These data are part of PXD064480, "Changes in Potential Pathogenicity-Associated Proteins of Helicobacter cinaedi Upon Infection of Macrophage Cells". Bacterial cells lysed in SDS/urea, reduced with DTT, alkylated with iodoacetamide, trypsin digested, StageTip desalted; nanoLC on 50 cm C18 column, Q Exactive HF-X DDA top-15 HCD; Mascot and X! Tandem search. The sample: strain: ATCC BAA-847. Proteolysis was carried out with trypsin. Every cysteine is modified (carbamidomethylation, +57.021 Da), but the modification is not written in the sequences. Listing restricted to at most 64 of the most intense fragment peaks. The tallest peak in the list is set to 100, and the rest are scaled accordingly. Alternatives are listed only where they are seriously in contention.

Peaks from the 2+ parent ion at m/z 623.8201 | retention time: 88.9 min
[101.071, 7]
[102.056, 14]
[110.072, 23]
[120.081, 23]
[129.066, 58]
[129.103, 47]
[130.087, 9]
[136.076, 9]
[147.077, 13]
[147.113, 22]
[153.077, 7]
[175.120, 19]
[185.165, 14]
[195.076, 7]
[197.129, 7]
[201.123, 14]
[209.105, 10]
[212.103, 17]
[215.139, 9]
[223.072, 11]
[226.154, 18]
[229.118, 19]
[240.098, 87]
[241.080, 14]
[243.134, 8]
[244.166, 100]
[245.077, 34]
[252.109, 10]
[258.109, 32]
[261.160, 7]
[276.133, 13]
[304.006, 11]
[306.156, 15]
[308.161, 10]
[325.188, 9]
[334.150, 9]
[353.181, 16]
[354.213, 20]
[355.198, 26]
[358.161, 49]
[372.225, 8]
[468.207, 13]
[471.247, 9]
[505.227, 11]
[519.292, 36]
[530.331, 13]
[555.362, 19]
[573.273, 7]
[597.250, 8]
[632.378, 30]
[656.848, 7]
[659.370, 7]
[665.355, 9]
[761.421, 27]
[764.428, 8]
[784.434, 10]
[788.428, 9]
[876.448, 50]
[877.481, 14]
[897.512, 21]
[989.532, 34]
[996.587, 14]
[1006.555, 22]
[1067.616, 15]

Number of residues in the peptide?
Peptide length = 10 residues.

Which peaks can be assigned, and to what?
ion	m/z
y2	244.166
b2-H2O	240.098
y7	876.448
int LDE	358.161
y1-H2O	129.103
y4	519.292
int DE	245.077
y8	989.532
b2	258.109
y5	632.378
y6	761.421
y3-NH3	355.198
immonium F	120.081
y1	147.113
y3-H2O	354.213
int LD	229.118
y2-H2O	226.154
b3-H2O	353.181
a1	102.056
int LD-CO	201.123
b2-NH3	241.080
b4-H2O	468.207
int FQ	276.133
int DEIF	505.227
int EI-CO	215.139
y1-NH3	130.087
int LDEI	471.247
y3	372.225
int EI	243.134
b5-H2O	597.250
immonium Q	101.071
int IF	261.160

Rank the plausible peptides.
EQLDEIFQPK
Estimated probability: 99%
Next best: none in contention

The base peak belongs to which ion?
m/z 244.166 is labelled y2, which refers to the last 2 residues (PK), charge 1+.

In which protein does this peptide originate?
Aspartate ammonia-lyase (aspA, A0AAI8QH55), residues 448 to 457.

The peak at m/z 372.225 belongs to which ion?
Ion: y3. m/z: 372.225. Corresponds to the last 3 residues (QPK), charge 1+.

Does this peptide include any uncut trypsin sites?
It has none.